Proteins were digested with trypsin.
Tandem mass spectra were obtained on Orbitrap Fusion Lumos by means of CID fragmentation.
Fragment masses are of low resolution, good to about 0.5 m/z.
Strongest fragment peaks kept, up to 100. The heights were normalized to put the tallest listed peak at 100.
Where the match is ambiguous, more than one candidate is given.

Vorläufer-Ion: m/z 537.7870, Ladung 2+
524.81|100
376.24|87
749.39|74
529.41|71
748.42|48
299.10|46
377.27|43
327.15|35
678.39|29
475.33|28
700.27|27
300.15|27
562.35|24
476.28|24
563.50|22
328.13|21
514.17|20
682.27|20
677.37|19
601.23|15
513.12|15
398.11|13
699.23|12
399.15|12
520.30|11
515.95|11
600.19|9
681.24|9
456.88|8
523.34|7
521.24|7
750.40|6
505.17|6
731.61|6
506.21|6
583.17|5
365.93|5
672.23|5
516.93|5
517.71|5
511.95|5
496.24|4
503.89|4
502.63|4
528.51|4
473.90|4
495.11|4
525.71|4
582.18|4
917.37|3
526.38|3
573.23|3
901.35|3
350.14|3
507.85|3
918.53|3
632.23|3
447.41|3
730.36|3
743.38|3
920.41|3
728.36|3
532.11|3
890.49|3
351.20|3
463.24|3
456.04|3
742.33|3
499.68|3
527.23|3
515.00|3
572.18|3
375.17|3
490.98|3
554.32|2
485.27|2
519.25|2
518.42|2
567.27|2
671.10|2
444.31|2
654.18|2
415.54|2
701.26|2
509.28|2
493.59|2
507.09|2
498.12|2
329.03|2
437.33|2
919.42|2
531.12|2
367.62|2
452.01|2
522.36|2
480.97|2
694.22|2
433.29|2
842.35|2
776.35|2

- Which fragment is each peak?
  {"376.24": "y1 +K[TMT6plex]", "475.33": "y2 +V", "562.35": "y3 +S", "677.37": "y4 +D", "748.42": "y5 +A", "327.15": "b2 +YY", "398.11": "b3 +A", "513.12": "b4 +D", "600.19": "b5 +S", "699.23": "b6 +V", "730.36": "y5-H2O", "495.11": "b4-H2O", "582.18": "b5-H2O", "681.24": "b6-H2O", "299.10": "a2"}

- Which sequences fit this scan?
  1) YYADSVK[TMT6plex] (0.99)

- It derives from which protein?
  Immunoglobulin heavy variable 3-64D (IGHV3-64D, A0A0J9YX35), residues 78 to 84; it is shared, with other genes numbering 12.

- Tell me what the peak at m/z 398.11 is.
  The m/z 398.11 peak is b3, meaning the first 3 residues (YYA), charge 1+.

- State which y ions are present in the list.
  y1, y2, y3, y4 and y5.